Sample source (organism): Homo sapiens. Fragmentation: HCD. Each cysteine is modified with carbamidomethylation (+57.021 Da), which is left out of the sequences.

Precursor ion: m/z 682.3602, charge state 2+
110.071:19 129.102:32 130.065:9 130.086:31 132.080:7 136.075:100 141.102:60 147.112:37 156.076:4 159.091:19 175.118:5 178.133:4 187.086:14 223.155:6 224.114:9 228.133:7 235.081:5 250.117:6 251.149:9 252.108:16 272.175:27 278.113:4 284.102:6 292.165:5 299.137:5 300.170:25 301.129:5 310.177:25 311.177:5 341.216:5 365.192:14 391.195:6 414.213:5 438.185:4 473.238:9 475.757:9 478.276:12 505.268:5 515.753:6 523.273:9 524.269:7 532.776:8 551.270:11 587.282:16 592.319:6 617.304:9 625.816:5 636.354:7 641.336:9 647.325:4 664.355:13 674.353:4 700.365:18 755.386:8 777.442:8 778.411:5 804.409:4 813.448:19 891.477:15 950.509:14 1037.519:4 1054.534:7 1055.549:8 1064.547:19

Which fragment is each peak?
m/z 147.11: y1
m/z 310.18: y2
m/z 473.24: y3
m/z 587.28: y4
m/z 700.37: y5
m/z 813.45: y6
m/z 950.51: y7
m/z 475.76: y7(2+)
m/z 1064.55: y8
m/z 532.78: y8(2+)
m/z 625.82: y9(2+)
m/z 300.17: b2
m/z 414.21: b3
m/z 551.27: b4
m/z 664.36: b5
m/z 777.44: b6
m/z 891.48: b7
m/z 1054.53: b8
m/z 129.10: y1-H2O
m/z 130.09: y1-NH3
m/z 292.17: y2-H2O
m/z 524.27: y8-NH3(2+)
m/z 617.30: y9-NH3(2+)
m/z 647.33: b5-NH3
m/z 1037.52: b8-NH3
m/z 272.18: a2
m/z 523.27: a4
m/z 223.16: internal-HL-CO
m/z 224.11: internal-NH-CO
m/z 228.13: internal-LN
m/z 250.12: internal-NY-CO
m/z 251.15: internal-HL
m/z 252.11: internal-NH
m/z 278.11: internal-NY
m/z 301.13: internal-WN
m/z 341.22: internal-LLN
m/z 365.19: internal-NHL
m/z 391.20: internal-LNY
m/z 438.19: internal-WNH
m/z 478.28: internal-NHLL
m/z 110.07: imm(H)
m/z 136.08: imm(Y)
m/z 159.09: imm(W)

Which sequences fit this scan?
LWNHLLNYYK (99%)